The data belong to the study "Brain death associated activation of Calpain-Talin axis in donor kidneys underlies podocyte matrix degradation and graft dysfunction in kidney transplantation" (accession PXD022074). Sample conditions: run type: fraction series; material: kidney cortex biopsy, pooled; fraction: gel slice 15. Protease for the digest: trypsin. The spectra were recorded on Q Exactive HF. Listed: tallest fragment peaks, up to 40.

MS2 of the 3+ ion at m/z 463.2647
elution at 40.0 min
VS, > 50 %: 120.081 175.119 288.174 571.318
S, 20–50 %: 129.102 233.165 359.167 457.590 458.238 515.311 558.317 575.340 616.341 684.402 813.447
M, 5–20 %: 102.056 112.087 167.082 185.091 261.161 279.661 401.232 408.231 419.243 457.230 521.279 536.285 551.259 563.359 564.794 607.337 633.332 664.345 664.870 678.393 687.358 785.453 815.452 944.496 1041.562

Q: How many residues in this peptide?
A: Peptide length = 11 residues.

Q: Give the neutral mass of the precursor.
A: Take the m/z, subtract 1.00728, multiply what remains by 3, and you get 1386.772 Da.

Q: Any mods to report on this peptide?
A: Modifications to report: none.

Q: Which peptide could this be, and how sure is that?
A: RSDVLLEPFRR
Probability correct: 0.99

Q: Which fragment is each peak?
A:
175.119 y1
575.340 y4
288.174 y4++
515.311 y8++
616.341 y10++
359.167 b3
458.238 b4
571.318 b5
684.402 b6
813.447 b7
607.337 b10++
558.317 y4-NH3
279.661 y4-NH3++
687.358 y5-NH3
785.453 a7
457.590 precursor-NH3+++
401.232 internal PFR
102.056 immonium E
112.087 immonium R-NH3
120.081 immonium F

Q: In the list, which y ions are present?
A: y1, y4, y8 and y10.

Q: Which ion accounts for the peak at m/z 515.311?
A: The ion y8++ accounts for m/z 515.311: the last 8 residues (VLLEPFRR), charge 2+.

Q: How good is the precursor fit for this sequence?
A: The calculated m/z is 463.2650, so the error is -0.7 ppm.